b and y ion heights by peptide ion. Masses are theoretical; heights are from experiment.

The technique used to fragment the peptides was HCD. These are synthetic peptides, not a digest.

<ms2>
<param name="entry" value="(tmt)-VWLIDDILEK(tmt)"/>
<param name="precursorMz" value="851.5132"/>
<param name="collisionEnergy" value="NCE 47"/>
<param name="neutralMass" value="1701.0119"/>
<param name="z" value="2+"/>
<m_z>329.2386 376.2757 505.3183 515.3179 618.4024 628.4020 731.4865 741.4861 846.5134 856.5130 961.5403 971.5400 1074.6244 1084.6240</m_z>
<rel>100 32 19 62 14 29 9 6 5 8 3 21 2 2</rel>
<ann>"b_1" "y_1" "y_2" "b_2" "y_3" "b_3" "y_4" "b_4" "y_5" "b_5" "y_6" "b_6" "y_7" "b_7"</ann>
</ms2>

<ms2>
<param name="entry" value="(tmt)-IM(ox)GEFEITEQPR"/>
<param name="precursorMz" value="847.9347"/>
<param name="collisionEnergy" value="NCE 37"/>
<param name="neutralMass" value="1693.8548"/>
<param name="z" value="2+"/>
<m_z>175.1190 272.1717 343.2543 400.2303 490.2897 529.2729 630.3206 676.3537 743.4046 823.4221 872.4472 952.4647 1019.5156 1065.5488 1148.5582 1166.5964 1205.5797 1295.6390 1352.6151</m_z>
<rel>28 56 100 66 14 24 19 17 46 10 13 31 37 8 10 5 50 5 3</rel>
<ann>"y_1" "y_2" "b_1" "y_3" "b_2" "y_4" "y_5" "b_4" "y_6" "b_5" "y_7" "b_6" "y_8" "b_7" "y_9" "b_8" "y_10" "b_9" "y_11"</ann>
</ms2>

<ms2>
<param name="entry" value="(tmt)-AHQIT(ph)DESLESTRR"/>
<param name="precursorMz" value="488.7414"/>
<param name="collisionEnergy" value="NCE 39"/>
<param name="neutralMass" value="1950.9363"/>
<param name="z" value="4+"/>
<m_z>166.1137 175.1190 219.6367 260.1535 283.6660 301.2073 324.6748 331.2201 340.2081 381.2169 424.7329 432.2677 438.2662 489.2542 519.2997 546.7676 551.2527 566.3248 593.2822 648.3423</m_z>
<rel>5 56 24 22 53 58 5 4 3 6 28 2 100 67 14 23 2 23 3 4</rel>
<ann>"y_2++" "y_1" "b_2++" "y_4++" "b_3++" "b_1" "y_5++" "y_2" "b_4++" "y_6++" "y_7++" "y_3" "b_2" "y_8++" "y_4" "y_9++" "y_13+++" "b_3" "b_13+++" "y_5"</ann>
</ms2>

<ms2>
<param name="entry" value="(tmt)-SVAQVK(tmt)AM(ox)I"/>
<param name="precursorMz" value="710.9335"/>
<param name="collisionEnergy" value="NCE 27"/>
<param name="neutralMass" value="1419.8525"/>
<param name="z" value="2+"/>
<m_z>279.1373 317.2022 416.2707 487.3078 536.3500 571.8685 615.3663 645.3862 707.4323 714.4348 806.5007 934.5593 1005.5964 1104.6648</m_z>
<rel>5 34 46 31 63 62 27 100 32 33 14 13 22 11</rel>
<ann>"y_2" "b_1" "b_2" "b_3" "b_6++" "b_7++" "b_4" "b_8++" "y_4" "b_5" "y_5" "y_6" "y_7" "y_8"</ann>
</ms2>

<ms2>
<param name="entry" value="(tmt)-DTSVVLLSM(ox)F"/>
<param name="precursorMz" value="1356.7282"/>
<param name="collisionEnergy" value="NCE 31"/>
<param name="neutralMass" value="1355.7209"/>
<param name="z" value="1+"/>
<m_z>313.1216 345.1971 400.1537 446.2448 533.2769 632.3453 731.4137 844.4977 957.5818 1044.6139 1191.6493</m_z>
<rel>1 6 2 5 19 57 100 99 50 20 2</rel>
<ann>"y_2" "b_1" "y_3" "b_2" "b_3" "b_4" "b_5" "b_6" "b_7" "b_8" "b_9"</ann>
</ms2>

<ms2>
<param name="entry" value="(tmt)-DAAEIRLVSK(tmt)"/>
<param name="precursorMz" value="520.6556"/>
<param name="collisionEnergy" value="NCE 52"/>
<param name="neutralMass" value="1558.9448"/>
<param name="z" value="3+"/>
<m_z>345.1971 376.2757 416.2343 443.2532 463.3078 472.8264 487.2714 499.7953 562.3762 608.3848 616.3140 675.4603 729.3980</m_z>
<rel>70 24 78 10 56 5 86 2 28 3 100 14 14</rel>
<ann>"b_1" "y_1" "b_2" "b_6++" "y_2" "y_6++" "b_3" "b_7++" "y_3" "y_9++" "b_4" "y_4" "b_5"</ann>
</ms2>

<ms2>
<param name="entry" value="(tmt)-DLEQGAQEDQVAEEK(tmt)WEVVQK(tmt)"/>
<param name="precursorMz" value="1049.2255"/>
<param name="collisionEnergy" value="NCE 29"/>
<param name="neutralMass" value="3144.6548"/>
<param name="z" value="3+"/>
<m_z>345.1971 376.2757 458.2812 504.3343 587.3238 603.4027 687.9291 702.4711 715.3824 752.4504 772.4039 816.9717 831.5137 843.4410 852.4902 966.0538 971.4995 1017.5930 1065.0417 1100.5421 1158.0814 1215.5691 1216.1471 1222.6028 1272.1370 1280.1764 1321.6711 1343.6277 1344.6976 1401.2397</m_z>
<rel>75 75 25 75 100 50 50 50 75 50 25 25 50 50 50 100 25 75 50 25 25 100 50 50 75 25 25 25 25 25</rel>
<ann>"b_1" "y_1" "b_2" "y_2" "b_3" "y_3" "y_7++" "y_4" "b_4" "y_8++" "b_5" "y_9++" "y_5" "b_6" "y_10++" "y_12++" "b_7" "y_6" "b_15++" "b_8" "b_16++" "b_9" "y_17++" "b_17++" "b_18++" "y_18++" "b_19++" "b_10" "y_19++" "y_20++"</ann>
</ms2>

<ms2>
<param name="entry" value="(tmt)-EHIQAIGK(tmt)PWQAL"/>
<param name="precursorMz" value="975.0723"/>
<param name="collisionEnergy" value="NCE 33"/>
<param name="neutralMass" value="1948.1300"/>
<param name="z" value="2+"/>
<m_z>132.1019 359.2128 496.2717 609.3558 614.3297 668.4111 716.9374 737.4144 795.9695 808.4515 809.9771 874.0064 909.5250 921.5355 971.5876 978.5570 1028.6090 1141.6931 1212.7302 1335.8149 1340.7888 1453.8728 1590.9318</m_z>
<rel>7 44 71 49 25 100 14 41 45 44 26 71 56 44 9 14 63 19 26 32 28 13 10</rel>
<ann>"y_1" "b_1" "b_2" "b_3" "y_5" "b_8++" "b_9++" "b_4" "y_12++" "b_5" "b_10++" "b_11++" "b_12++" "b_6" "y_6" "b_7" "y_7" "y_8" "y_9" "b_8" "y_10" "y_11" "y_12"</ann>
</ms2>

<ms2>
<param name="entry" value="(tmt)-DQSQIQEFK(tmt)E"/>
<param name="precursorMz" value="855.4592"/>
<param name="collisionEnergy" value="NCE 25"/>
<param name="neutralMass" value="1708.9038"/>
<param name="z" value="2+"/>
<m_z>345.1971 473.2557 505.3183 560.2878 652.3867 688.3463 781.4293 781.9326 801.4304 909.4879 929.4890 1022.5720 1058.5316 1150.6306 1205.6000 1237.6626 1365.7212</m_z>
<rel>100 7 6 2 10 4 6 30 7 6 3 3 6 2 2 3 31</rel>
<ann>"b_1" "b_2" "y_2" "b_3" "y_3" "b_4" "y_4" "b_9++" "b_5" "y_5" "b_6" "y_6" "b_7" "y_7" "b_8" "y_8" "y_9"</ann>
</ms2>

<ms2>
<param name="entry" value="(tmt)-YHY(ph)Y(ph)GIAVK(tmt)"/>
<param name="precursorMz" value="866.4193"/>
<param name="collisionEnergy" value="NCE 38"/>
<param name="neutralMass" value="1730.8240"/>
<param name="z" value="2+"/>
<m_z>376.2757 393.2336 475.3441 530.2924 537.1902 546.3813 659.4653 670.3062 716.4868 773.3221 959.5165 1016.3517 1073.3733 1186.4573 1202.5461 1257.4944 1356.5629</m_z>
<rel>100 56 36 39 6 45 8 21 20 17 14 6 8 10 9 11 9</rel>
<ann>"y_1" "b_1" "y_2" "b_2" "b_5++" "y_3" "y_4" "y_8++" "y_5" "b_3" "y_6" "b_4" "b_5" "b_6" "y_7" "b_7" "b_8"</ann>
</ms2>

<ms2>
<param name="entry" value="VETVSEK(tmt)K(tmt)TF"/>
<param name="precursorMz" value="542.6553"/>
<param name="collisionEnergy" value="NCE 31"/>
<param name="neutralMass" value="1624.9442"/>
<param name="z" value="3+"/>
<m_z>166.0863 229.1183 267.1339 330.1660 491.3285 555.8498 599.3658 624.3918 648.9000 680.4160 699.4238 763.9451</m_z>
<rel>3 18 2 4 6 10 67 4 25 2 100 25</rel>
<ann>"y_1" "b_2" "y_2" "b_3" "y_4++" "y_5++" "y_6++" "y_3" "y_7++" "b_8++" "y_8++" "y_9++"</ann>
</ms2>

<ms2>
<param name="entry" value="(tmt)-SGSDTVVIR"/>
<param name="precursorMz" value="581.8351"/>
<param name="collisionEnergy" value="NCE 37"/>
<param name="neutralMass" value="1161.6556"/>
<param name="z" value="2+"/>
<m_z>175.1190 288.2030 317.2022 374.2237 387.2714 461.2557 486.3398 576.2827 587.3875 677.3303 702.4145 776.3987 789.4465 846.4680 875.4672 988.5513</m_z>
<rel>83 10 11 4 6 7 5 93 99 81 4 100 4 17 57 20</rel>
<ann>"y_1" "y_2" "b_1" "b_2" "y_3" "b_3" "y_4" "b_4" "y_5" "b_5" "y_6" "b_6" "y_7" "y_8" "b_7" "b_8"</ann>
</ms2>

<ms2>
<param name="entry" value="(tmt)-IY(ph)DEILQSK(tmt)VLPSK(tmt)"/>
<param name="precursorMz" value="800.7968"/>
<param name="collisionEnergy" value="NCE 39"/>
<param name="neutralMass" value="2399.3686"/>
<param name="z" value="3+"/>
<m_z>343.2543 376.2757 463.3078 560.3605 565.3891 586.2839 608.9051 672.9344 673.4446 701.3109 729.4764 772.5130 786.0184 814.9387 830.3535 850.5397 864.4729 908.0532 921.0150 943.4376 1029.5680 1056.5216 1184.5802 1216.8030 1271.6122</m_z>
<rel>20 18 7 100 8 5 21 17 40 26 14 14 6 19 16 19 32 5 29 14 4 9 6 2 1</rel>
<ann>"b_1" "y_1" "y_2" "y_3" "y_6++" "b_2" "y_7++" "y_8++" "y_4" "b_3" "y_9++" "y_5" "y_10++" "b_9++" "b_4" "y_11++" "b_10++" "y_12++" "b_11++" "b_5" "y_13++" "b_6" "b_7" "y_7" "b_8"</ann>
</ms2>

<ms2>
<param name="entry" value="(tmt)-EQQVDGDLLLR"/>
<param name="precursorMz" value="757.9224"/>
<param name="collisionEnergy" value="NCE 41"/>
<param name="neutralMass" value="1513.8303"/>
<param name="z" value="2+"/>
<m_z>175.1190 288.2030 359.2128 401.2871 487.2714 514.3712 615.3300 629.3981 686.4196 714.3984 801.4465 829.4253 886.4468 900.5149 1001.4737 1028.5735 1114.5577 1156.6321 1227.6418 1340.7260</m_z>
<rel>95 13 50 8 39 100 55 3 90 17 11 30 6 7 90 5 16 7 4 4</rel>
<ann>"y_1" "y_2" "b_1" "y_3" "b_2" "y_4" "b_3" "y_5" "y_6" "b_4" "y_7" "b_5" "b_6" "y_8" "b_7" "y_9" "b_8" "y_10" "b_9" "b_10"</ann>
</ms2>